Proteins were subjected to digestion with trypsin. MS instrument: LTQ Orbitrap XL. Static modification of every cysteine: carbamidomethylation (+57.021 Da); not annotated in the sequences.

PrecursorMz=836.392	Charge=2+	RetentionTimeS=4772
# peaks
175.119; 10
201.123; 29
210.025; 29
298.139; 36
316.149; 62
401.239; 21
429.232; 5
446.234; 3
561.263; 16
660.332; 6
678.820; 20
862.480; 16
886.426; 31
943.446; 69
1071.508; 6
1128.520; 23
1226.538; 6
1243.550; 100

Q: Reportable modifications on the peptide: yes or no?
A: Yes, the peptide carries deamidation on N5.

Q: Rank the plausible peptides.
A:
1) VTDIN(deam)GQGPEVDEAAR: high, 99%

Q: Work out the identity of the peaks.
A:
ion	m/z
y12	1243.550
y9	943.446
b3	316.149
b3-H2O	298.139
y8	886.426
b2	201.123
y11	1128.520
a4	401.239
y13++	678.820
y5	561.263
y1	175.119
b12	1226.538
y10	1071.508
y6	660.332
b4	429.232
y4	446.234

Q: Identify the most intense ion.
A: Peak at m/z 1243.550, assigned y12: the last 12 residues (NGQGPEVDEAAR), charge 1+.

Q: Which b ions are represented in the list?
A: b2, b3, b4 and b12.

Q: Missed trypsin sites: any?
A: The peptide contains none.